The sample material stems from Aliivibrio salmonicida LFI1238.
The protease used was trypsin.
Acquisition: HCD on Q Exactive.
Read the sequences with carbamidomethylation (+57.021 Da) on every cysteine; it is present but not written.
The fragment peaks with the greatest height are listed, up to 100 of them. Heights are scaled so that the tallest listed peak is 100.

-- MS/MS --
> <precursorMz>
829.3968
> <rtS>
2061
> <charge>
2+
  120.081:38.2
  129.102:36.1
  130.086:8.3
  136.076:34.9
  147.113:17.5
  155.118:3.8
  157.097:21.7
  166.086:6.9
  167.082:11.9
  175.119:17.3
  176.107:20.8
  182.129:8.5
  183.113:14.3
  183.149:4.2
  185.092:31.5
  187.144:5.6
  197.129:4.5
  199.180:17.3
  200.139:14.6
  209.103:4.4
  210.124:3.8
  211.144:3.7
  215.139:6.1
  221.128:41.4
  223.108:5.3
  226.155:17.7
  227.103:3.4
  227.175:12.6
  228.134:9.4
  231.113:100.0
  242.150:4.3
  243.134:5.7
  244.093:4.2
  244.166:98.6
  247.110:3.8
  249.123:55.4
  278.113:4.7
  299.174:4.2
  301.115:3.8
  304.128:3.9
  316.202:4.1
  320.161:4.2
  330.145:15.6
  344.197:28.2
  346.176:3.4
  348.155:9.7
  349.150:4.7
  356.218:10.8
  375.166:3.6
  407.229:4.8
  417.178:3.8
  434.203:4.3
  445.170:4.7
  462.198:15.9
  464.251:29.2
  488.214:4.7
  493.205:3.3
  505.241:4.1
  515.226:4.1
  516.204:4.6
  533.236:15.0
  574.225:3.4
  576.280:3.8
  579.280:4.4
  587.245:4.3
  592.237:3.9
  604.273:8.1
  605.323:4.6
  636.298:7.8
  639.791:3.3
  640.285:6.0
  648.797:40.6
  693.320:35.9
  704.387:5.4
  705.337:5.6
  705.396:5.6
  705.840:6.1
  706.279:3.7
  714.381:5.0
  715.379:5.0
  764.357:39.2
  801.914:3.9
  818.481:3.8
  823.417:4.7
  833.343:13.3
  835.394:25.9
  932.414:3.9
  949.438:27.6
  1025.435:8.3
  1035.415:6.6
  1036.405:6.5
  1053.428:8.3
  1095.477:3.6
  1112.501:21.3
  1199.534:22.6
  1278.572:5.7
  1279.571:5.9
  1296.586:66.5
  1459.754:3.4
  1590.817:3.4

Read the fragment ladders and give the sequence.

The neutral mass calculated from the precursor m/z 829.3968 and charge 2+ is 1656.779 Da.

y series, reading in from the C-terminus, initial value water plus a proton (19.018):
y1 147.113: +128.095 = K
y2 244.166: +97.053 = P
y3 407.229: +163.063 = Y
y4 464.251: +57.022 = G
y5 579.280: +115.029 = D
y6 636.298: +57.018 = G
y7 693.320: +57.022 = G
y8 764.357: +71.037 = A
y9 835.394: +71.037 = A
y10 949.438: +114.044 = N
y11 1112.501: +163.063 = Y
y12 1199.534: +87.033 = S
y13 1296.586: +97.052 = P
The last y ion falls 361.20 short of MH+, which corresponds to unidentified residues

From these steps alone: (361.20 Da)PSYNAAGGDGYPK.

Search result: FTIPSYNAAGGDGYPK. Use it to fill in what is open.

FTI weighs 361.200, for the gap of 361.20.
Whole peptide: calculated 1656.778 Da, measured 1656.779.

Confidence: very strong, 99%
Assigned peaks: imm F at 120.08, y1-H2O at 129.10, y1-NH3 at 130.09, imm Y at 136.08, y1 at 147.11, internal PS-CO at 157.10, internal PS-H2O at 167.08, internal IP-CO at 183.15, internal PS at 185.09, internal TI-CO at 187.14, internal TI-H2O at 197.13, internal IP at 211.14, internal TI at 215.14, a2 at 221.13, y2-H2O at 226.16, b2-H2O at 231.11, y2 at 244.17, b2 at 249.12, internal YN at 278.11, internal AGGD at 301.12, internal PSY-H2O at 330.15, b3-H2O at 344.20, internal PSY at 348.16, internal YNA at 349.15, y3 at 407.23, internal PSYN at 462.20, y4 at 464.25, internal PSYNA at 533.24, y5 at 579.28, internal PSYNAA at 604.27, y6 at 636.30, y13-H2O^2 at 639.79, y13-NH3^2 at 640.29, y13^2 at 648.80, y7 at 693.32, y14^2 at 705.34, y14^2 13C at 705.84, y8 at 764.36, y9 at 835.39, y10-NH3 at 932.41, y10 at 949.44, y11-NH3 at 1095.48, y11 at 1112.50, y12 at 1199.53, y13-H2O at 1278.57, y13-NH3 at 1279.57, y13 at 1296.59